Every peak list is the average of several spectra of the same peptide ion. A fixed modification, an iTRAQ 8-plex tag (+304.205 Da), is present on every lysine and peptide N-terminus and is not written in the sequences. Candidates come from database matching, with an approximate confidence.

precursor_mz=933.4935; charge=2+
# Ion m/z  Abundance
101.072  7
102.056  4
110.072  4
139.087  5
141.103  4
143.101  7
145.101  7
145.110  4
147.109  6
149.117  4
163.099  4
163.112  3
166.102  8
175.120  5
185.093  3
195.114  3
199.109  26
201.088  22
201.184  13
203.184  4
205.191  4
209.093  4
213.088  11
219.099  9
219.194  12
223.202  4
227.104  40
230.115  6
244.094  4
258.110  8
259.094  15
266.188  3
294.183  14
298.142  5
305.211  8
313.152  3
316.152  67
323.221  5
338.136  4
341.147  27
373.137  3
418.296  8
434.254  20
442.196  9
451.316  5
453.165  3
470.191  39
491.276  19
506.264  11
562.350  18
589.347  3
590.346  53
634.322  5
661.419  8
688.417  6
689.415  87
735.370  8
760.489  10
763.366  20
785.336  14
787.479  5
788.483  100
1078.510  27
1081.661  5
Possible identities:
#1 EGVVVPPVPDQEPEA (99%)
Modifications: only the fixed ones | Molecular formula: C76[13C]7H132N19[15N]O28 | Bond coverage: 8 of 14 | Protein match: Acetyl-coenzyme A carboxylase carboxyl transferase subunit beta (accD, P0A9Q5) | Species: Escherichia coli
Peak identities: 101.072 Q immonium, 102.056 E immonium, 185.093 PD-CO internal, 195.114 PP internal, 199.109 EP-CO internal, 201.088 y_2-H2O, 209.093 EP-H2O internal, 213.088 PD internal, 219.099 y_2, 227.104 EP internal, 230.115 QE-CO internal, 244.094 DQ internal, 258.110 QE internal, 294.183 VPP internal, 298.142 y_3-H2O, 305.211 cleaved tag, 316.152 y_3, 341.147 PDQ internal, 373.137 DQE internal, 434.254 b_1, 470.191 PDQE internal, 491.276 b_2, 506.264 PPVPD internal, 562.350 a_3, 590.346 b_3, 634.322 PPVPDQ internal, 661.419 a_4, 689.415 b_4, 760.489 a_5, 785.336 y_7, 788.483 b_5, 1078.510 y_10, 1081.661 b_8

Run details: Taxon: Escherichia coli. Tandem mass spectra were obtained by HCD.